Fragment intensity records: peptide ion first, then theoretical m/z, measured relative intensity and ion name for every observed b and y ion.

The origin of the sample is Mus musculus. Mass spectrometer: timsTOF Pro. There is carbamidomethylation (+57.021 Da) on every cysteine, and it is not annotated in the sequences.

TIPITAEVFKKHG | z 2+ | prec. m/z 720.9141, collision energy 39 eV
[
(312.19 637) "b3"
(469.29 648) "y4"
(616.36 263) "y5"
(715.42 988) "y6"
(844.47 538) "y7"
(915.50 637) "y8"
(1016.55 999) "y9"
]

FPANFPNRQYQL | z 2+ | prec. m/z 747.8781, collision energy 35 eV
[
(316.17 215) "b3"
(430.21 534) "b4"
(551.28 413) "y4"
(577.28 276) "b5"
(674.33 689) "b6"
(918.48 999) "y7"
(1065.55 792) "y8"
(1072.53 86) "b9"
]

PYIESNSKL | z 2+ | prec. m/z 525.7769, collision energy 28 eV
[
(347.23 301) "y3"
(374.21 213) "b3"
(461.27 259) "y4"
(503.25 291) "b4"
(548.30 555) "y5"
(590.28 46) "b5"
(677.35 583) "y6"
(704.32 324) "b6"
(790.43 999) "y7"
(791.36 518) "b7"
(919.45 222) "b8"
(953.49 291) "y8"
]

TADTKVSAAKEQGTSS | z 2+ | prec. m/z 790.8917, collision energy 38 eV
[
(479.21 149) "y5"
(616.33 537) "b6"
(703.36 716) "b7"
(736.35 328) "y7"
(774.40 701) "b8"
(807.38 328) "y8"
(845.44 373) "b9"
(965.45 626) "y10"
(973.53 716) "b10"
(1064.52 313) "y11"
(1102.57 999) "b11"
]

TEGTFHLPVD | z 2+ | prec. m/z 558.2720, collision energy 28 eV
[
(330.17 320) "y3"
(389.17 273) "b4"
(443.25 94) "y4"
(536.24 99) "b5"
(580.31 363) "y5"
(673.29 514) "b6"
(727.38 485) "y6"
(786.38 636) "b7"
(828.43 174) "y7"
(883.43 217) "b8"
(885.45 999) "y8"
(982.50 264) "b9"
(1014.49 240) "y9"
]

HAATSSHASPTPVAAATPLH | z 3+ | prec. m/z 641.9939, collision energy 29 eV
[
(346.66 999) "b7²⁺"
(366.21 248) "y3"
(382.18 803) "b8²⁺"
(425.69 895) "b9²⁺"
(438.75 490) "y9²⁺"
(467.26 607) "y4"
(468.22 294) "b5"
(474.22 261) "b10²⁺"
(524.74 692) "b11²⁺"
(537.80 653) "y11²⁺"
(538.30 561) "y5"
(555.25 620) "b6"
(573.27 594) "b12²⁺"
(581.32 372) "y12²⁺"
(609.34 914) "y6"
(622.80 829) "b13²⁺"
(658.32 620) "b14²⁺"
(680.37 790) "y7"
(692.31 588) "b7"
(693.84 353) "b15²⁺"
(728.88 294) "y15²⁺"
(729.36 307) "b16²⁺"
(763.35 398) "b8"
(772.40 653) "y16²⁺"
(779.44 327) "y8"
(779.88 398) "b17²⁺"
(850.38 600) "b9"
(858.44 340) "y18²⁺"
(876.49 646) "y9"
(884.95 385) "b19²⁺"
(893.96 490) "y19²⁺"
(947.43 242) "b10"
(977.54 294) "y10"
(1048.48 150) "b11"
(1074.59 353) "y11"
]